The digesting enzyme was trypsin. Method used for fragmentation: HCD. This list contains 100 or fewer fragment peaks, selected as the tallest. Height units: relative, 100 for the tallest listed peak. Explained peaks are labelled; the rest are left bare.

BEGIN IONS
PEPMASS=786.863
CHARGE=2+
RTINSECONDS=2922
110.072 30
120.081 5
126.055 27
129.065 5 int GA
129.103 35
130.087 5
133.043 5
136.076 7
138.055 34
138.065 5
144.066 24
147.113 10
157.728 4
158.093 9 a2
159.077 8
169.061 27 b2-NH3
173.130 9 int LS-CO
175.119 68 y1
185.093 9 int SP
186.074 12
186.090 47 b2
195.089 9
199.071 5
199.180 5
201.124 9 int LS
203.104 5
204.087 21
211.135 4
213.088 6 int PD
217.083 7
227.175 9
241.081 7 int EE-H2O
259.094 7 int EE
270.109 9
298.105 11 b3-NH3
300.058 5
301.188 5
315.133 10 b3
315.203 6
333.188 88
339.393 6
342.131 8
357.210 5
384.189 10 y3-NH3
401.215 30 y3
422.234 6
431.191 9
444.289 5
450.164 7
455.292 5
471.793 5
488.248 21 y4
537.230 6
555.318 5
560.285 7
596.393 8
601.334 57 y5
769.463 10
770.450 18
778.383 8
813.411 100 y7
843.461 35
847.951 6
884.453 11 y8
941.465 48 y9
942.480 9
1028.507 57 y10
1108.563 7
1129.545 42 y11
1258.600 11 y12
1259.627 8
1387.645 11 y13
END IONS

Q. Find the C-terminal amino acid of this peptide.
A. Residue: arginine (R).

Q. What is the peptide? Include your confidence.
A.
* GQEETSGAPDLSPER, confident, 99%

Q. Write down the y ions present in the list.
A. y1, y3, y4, y5, y7, y8, y9, y10, y11, y12 and y13.

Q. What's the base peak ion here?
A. m/z 813.411 is y7: the last 7 residues (PDLSPER), charge 1+.

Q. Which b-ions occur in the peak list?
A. b2 and b3.